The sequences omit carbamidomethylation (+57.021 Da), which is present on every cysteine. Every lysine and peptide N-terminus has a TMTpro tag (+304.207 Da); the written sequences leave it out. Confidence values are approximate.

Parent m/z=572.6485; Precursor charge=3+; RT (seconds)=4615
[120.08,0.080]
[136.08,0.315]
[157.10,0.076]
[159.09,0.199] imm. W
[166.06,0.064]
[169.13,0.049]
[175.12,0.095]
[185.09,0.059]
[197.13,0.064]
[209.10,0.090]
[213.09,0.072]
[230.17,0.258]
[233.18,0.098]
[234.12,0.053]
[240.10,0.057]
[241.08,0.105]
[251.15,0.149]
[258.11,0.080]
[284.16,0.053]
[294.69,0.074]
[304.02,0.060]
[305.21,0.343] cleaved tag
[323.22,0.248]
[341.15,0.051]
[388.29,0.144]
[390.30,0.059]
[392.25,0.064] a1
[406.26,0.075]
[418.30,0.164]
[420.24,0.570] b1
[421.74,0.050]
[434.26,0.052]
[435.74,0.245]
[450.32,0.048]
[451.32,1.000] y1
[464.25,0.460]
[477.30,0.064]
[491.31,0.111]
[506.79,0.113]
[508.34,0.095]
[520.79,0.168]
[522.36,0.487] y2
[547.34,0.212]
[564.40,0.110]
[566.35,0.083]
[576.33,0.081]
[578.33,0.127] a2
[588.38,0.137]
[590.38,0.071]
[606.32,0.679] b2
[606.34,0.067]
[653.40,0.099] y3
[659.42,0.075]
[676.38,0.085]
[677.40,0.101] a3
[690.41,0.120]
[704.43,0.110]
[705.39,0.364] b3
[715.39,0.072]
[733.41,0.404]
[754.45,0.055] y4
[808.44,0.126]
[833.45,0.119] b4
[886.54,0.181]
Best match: DWVQETMAK (0.99)
Mods: only the fixed ones
Chemical formula: C64[13C]14H124N14[15N]4O22S
Theoretical neutral mass: 1714.9209 Da
Backbone bonds with an ion: 8 of 8
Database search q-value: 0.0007
Protein: Haptoglobin (Hp, P06866)
Residues: 338-346
Looks chimeric with: LEEGPPVTTVLTR, charge 3, m/z 572.67; its peaks: 175.12 = y1; 547.34 = b2; 676.38 = b3; 690.41 = y6; 733.41 = b4; 886.54 = y8

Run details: The biological material was derived from Rattus norvegicus. Tissue lysed in RIPA buffer with inhibitors; SP3 digestion with trypsin; TMTpro 16-plex labelling; two fractions; nano-LC (UltiMate 3000, NanoMate ESI) on Q Exactive HF, top-15 data-dependent acquisition. Experimental condition: strain: Wistar (RjHan:WI), male; material: liver; fraction: 2. enzyme=trypsin. Spectra were acquired by HCD fragmentation; the instrument was Q Exactive HF.